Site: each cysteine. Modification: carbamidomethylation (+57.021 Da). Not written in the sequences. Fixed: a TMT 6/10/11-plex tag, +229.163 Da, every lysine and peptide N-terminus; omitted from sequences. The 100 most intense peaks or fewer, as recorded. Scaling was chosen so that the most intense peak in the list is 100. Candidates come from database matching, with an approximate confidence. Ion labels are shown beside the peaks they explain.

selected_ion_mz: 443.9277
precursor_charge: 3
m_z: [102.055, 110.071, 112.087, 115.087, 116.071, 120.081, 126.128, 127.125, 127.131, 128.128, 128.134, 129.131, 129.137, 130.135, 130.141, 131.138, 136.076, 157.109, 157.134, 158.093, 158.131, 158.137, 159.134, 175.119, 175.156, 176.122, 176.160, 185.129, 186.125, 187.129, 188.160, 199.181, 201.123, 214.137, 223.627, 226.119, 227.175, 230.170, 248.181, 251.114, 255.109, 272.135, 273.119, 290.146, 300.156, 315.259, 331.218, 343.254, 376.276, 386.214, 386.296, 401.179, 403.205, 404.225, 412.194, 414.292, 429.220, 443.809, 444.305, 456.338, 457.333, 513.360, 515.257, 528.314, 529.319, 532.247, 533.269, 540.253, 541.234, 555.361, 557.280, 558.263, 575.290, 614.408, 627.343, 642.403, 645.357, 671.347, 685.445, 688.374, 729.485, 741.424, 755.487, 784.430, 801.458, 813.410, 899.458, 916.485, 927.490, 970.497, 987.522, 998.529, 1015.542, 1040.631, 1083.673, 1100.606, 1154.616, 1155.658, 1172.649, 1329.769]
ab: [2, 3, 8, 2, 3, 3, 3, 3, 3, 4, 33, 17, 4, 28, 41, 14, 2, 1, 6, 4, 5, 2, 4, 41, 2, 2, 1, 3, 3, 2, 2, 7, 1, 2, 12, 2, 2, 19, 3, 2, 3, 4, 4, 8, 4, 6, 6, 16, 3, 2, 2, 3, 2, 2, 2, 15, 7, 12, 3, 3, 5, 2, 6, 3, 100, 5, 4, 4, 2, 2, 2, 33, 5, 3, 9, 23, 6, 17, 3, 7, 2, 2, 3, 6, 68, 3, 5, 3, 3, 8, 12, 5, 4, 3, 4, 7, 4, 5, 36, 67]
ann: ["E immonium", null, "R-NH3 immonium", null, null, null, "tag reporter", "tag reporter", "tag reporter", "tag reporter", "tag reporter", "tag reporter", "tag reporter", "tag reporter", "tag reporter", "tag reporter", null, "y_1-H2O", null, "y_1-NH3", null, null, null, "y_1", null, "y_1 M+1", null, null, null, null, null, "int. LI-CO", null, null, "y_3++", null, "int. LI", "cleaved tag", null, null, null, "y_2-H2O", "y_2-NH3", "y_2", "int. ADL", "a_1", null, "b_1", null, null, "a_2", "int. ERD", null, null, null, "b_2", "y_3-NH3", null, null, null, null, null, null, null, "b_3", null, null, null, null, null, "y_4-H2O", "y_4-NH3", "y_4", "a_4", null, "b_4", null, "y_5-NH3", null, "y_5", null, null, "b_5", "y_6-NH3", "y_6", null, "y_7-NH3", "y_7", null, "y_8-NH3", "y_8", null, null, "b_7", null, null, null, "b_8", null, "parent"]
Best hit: LADLIERDR
Conf.: 99%
Molecular formula: C54[13C]4H101N16[15N]O18; Precursor mass error: -0.2 ppm; Matched intensity: 76%; Cleavages seen: 8 of 8; Precursor neutral mass: 1328.761 Da

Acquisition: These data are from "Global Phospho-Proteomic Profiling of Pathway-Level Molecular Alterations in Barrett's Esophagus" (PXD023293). Material from Homo sapiens was analysed. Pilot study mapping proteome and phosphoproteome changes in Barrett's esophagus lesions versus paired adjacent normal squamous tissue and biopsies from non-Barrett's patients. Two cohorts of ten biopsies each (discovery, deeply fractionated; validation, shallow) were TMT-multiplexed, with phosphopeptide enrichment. Experimental condition: material: esophageal biopsy; multiplexed: Barrett's esophagus, paired adjacent normal and non-Barrett's control biopsies. Cleavage enzyme: trypsin. The experiment used Q Exactive HF-X as its mass spectrometer. Multiply charged fragments may be listed at their singly charged m/z, since the data were charge-deconvoluted.